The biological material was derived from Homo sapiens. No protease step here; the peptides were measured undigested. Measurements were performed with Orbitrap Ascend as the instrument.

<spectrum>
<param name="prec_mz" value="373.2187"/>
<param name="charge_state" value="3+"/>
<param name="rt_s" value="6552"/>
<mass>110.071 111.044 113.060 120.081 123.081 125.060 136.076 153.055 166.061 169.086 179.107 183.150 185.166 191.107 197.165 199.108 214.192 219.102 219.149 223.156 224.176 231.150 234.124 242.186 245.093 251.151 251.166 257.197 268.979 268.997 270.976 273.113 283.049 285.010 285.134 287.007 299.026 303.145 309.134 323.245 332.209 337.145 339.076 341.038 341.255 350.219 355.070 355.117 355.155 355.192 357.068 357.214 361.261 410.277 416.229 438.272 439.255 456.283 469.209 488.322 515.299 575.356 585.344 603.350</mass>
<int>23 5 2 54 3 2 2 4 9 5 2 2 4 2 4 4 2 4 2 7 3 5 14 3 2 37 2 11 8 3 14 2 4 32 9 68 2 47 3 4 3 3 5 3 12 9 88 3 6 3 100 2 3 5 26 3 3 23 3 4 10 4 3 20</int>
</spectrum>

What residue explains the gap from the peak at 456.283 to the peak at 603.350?
The two peaks differ by 147.067; this matches phenylalanine (F), residue mass 147.068.

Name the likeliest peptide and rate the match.
KLVDFVIHF - confident, 99%

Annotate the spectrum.
110.071 [imm(H)], 120.081 [imm(F)], 214.192 [a2], 224.176 [b2-H2O], 242.186 [b2], 285.134 [y2-H2O], 303.145 [y2], 323.245 [b3-H2O], 341.255 [b3], 350.219 [int(VIH)], 416.229 [y3], 438.272 [b4-H2O], 439.255 [b4-NH3], 456.283 [b4], 515.299 [y4], 575.356 [a5], 585.344 [b5-H2O], 603.350 [b5]

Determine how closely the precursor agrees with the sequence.
The error is +1.0 ppm relative to the theoretical m/z of 373.2183.

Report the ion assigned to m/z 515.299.
The signal at m/z 515.299 corresponds to y4, namely the last 4 residues (VIHF), charge 1+.